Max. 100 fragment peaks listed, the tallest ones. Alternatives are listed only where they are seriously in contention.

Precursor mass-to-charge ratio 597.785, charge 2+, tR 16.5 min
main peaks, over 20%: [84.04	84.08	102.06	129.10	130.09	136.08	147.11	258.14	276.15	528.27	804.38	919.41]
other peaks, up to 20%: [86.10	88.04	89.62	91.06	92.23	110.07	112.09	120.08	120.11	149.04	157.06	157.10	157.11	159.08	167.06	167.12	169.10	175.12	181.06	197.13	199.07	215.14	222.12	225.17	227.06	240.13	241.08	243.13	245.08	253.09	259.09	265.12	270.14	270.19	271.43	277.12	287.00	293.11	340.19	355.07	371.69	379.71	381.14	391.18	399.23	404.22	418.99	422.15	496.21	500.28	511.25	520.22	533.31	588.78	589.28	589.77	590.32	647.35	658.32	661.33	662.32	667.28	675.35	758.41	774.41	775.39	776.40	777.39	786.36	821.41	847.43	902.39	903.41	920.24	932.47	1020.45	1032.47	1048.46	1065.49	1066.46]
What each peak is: 147.11 is y(1), 276.15 is y(2), 391.18 is y(3), 667.28 is y(5), 270.19 is b(2), 399.23 is b(3), 528.27 is b(4), 675.35 is b(5), 804.38 is b(6), 919.41 is b(7), 1048.46 is b(8), 129.10 is y(1)-H2O, 130.09 is y(1)-NH3, 258.14 is y(2)-H2O, 1020.45 is y(8)-H2O, 511.25 is b(4)-NH3, 658.32 is b(5)-NH3, 902.39 is b(7)-NH3, 500.28 is a(4), 647.35 is a(5), 588.78 is parent-H2O 2+, 215.14 is internal LE-CO, 227.06 is internal ED-H2O, 241.08 is internal EE-H2O, 243.13 is internal LE, 245.08 is internal ED, 259.09 is internal EE, 277.12 is internal EF, 84.04 is imm(E-H2O), 84.08 is imm(K-NH3), 86.10 is imm(L/I), 88.04 is imm(D), 102.06 is imm(E), 112.09 is imm(R-NH3), 120.08 is imm(F), 589.28 is parent-H2O 2+ isotope
Peptide: RLEEFEDEK, very high, 99%
Monoisotopic mass: 1193.5564 Da; Bonds covered: 7 of 8; Measured neutral mass: 1193.555 Da; Order not shown by the fragments: R1-L2

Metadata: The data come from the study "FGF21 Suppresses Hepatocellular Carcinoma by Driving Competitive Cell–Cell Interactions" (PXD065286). Taxon: Canis lupus familiaris. The study asks how oncogenic hepatocytes trigger cell competition through FGF21, and whether S-nitrosylation of ASK1 drives this. This proteomics run maps S-nitrosylated cysteines on FLAG-tagged canine ASK1 from MDCK cells after tetracycline-induced Scrib knockdown. Digestion protease: trypsin. The mass spectrometer used for acquisition was Q Exactive.